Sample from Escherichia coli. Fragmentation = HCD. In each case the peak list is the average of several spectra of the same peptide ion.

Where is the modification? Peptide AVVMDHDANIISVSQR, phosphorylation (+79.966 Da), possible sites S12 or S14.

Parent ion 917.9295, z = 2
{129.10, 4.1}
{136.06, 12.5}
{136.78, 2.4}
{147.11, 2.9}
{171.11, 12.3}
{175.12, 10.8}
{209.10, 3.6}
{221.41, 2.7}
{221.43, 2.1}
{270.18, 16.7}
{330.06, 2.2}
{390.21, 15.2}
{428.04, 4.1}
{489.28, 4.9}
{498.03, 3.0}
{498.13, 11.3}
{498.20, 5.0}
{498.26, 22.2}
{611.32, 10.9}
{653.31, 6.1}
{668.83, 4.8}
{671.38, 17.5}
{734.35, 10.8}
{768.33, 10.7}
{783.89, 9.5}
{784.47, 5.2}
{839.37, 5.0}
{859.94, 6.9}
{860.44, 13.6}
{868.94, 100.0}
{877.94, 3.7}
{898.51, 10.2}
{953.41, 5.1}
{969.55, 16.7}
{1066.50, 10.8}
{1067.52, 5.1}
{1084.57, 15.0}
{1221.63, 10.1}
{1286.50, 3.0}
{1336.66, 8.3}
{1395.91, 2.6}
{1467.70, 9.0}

Looking at y(3) at 390.21 and y(4) at 489.28, the match is with S12, not with S14. AVVMDHDANIIS[Phospho]VSQR, modified at S12.

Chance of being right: 0.98
Labelled peaks:
| m/z | ion |
|---|---|
| 171.11 | b(2) |
| 175.12 | y(1) |
| 270.18 | b(3) |
| 390.21 | y(3) |
| 489.28 | y(4) |
| 611.32 | y(11)-H3PO4++ |
| 653.31 | b(6) |
| 668.83 | y(12)-H3PO4++ |
| 671.38 | y(6)-H3PO4 |
| 734.35 | y(13)-H3PO4++ |
| 768.33 | b(7) |
| 783.89 | y(14)-H3PO4++ |
| 784.47 | y(7)-H3PO4 |
| 839.37 | b(8) |
| 868.94 | precursor-H3PO4++ |
| 898.51 | y(8)-H3PO4 |
| 953.41 | b(9) |
| 969.55 | y(9)-H3PO4 |
| 1066.50 | b(10) |
| 1067.52 | y(9) |
| 1084.57 | y(10)-H3PO4 |
| 1221.63 | y(11)-H3PO4 |
| 1336.66 | y(12)-H3PO4 |
| 1467.70 | y(13)-H3PO4 |